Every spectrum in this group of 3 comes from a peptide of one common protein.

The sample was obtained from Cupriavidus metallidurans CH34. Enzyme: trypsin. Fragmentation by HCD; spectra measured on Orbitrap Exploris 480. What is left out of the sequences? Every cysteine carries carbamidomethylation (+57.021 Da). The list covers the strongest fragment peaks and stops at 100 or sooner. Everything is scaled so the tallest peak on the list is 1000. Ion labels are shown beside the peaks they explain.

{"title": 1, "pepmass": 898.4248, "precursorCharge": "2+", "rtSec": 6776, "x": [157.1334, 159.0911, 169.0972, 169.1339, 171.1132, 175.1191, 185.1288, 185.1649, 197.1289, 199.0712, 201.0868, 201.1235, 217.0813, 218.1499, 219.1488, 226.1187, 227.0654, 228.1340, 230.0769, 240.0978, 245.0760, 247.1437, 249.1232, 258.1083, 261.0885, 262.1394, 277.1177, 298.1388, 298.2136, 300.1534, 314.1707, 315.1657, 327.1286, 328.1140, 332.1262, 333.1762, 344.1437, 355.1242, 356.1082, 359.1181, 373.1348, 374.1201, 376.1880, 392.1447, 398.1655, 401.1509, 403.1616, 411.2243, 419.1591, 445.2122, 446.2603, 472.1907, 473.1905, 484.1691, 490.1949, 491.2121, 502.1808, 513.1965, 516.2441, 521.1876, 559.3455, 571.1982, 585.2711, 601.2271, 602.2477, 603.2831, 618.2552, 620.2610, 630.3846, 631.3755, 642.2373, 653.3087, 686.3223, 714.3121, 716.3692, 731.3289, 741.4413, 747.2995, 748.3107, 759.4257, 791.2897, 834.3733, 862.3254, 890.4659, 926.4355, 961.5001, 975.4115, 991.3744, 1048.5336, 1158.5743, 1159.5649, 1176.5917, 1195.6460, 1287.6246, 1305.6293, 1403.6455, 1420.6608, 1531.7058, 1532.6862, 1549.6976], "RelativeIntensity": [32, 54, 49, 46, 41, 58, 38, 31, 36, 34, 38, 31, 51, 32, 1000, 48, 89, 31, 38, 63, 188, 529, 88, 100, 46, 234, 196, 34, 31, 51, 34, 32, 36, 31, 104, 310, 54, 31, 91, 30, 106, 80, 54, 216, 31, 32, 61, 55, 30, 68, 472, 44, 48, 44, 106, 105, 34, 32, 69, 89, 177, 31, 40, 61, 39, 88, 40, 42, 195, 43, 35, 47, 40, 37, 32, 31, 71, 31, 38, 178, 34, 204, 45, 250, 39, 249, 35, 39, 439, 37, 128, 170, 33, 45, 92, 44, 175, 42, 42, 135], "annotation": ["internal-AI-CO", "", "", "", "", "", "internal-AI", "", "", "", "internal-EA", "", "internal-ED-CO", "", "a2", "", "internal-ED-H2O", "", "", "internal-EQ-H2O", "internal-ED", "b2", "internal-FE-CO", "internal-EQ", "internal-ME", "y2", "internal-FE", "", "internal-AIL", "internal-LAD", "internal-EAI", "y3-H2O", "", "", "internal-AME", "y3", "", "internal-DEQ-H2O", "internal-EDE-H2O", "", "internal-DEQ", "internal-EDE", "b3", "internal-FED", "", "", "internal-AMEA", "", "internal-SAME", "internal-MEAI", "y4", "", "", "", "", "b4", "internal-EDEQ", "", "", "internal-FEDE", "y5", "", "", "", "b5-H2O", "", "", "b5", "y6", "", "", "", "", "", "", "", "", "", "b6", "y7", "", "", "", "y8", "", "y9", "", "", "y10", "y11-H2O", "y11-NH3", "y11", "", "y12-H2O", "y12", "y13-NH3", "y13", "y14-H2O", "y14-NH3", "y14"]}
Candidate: VFEDEQSAMEAILADK, near certain, 99%

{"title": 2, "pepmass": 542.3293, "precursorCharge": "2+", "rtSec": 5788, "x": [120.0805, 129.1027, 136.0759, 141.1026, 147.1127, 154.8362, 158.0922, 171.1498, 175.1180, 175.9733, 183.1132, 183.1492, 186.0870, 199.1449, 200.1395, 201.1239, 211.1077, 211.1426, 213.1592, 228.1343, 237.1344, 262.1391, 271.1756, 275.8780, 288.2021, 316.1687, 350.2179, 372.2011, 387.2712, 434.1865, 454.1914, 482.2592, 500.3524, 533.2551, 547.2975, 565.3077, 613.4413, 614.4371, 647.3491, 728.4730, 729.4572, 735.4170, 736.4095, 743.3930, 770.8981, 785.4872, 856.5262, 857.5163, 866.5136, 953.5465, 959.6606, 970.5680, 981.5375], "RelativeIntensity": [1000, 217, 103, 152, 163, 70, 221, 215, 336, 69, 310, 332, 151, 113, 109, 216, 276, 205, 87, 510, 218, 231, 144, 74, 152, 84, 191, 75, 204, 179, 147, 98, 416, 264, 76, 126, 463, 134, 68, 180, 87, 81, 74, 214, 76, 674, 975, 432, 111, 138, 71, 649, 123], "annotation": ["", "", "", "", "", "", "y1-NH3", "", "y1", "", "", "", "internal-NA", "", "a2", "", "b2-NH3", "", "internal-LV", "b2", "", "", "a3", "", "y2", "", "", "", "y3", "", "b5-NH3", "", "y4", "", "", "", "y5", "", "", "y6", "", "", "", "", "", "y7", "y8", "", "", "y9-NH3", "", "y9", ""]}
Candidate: INAGDILVLR, near certain, 99%
Another precursor seems to contribute: VHLQSIGFPIVGDDK [z=3] - 147.11 y1 | 237.13 b2 | 262.14 y2 | 350.22 b3 | 434.19 y4 | 533.26 y5 | 565.31 b5 | 735.42 b7 | 743.39 y7

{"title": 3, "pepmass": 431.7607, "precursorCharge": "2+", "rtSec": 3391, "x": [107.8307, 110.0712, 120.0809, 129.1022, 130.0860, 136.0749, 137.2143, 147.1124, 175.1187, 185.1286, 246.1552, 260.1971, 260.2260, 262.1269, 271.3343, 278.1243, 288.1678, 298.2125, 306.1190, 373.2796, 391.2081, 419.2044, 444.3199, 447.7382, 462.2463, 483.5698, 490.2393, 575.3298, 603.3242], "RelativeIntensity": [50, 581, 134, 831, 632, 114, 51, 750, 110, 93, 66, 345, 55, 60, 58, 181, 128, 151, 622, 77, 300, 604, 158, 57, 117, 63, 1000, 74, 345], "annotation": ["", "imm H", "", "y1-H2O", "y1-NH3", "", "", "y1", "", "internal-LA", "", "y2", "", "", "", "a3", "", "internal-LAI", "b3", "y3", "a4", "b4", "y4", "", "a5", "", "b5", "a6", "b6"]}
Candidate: [Gln->pyro-Glu]-QGHLAILK, near certain, 99%

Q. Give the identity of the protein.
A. Dihydroxy-acid dehydratase (ilvD, Q1LJJ9).

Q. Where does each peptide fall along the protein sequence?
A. QGHLAILK (377-384), VFEDEQSAMEAILADK (410-425), INAGDILVLR (426-435).

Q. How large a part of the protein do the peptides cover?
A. That is 34 of 557 residues, so 6%.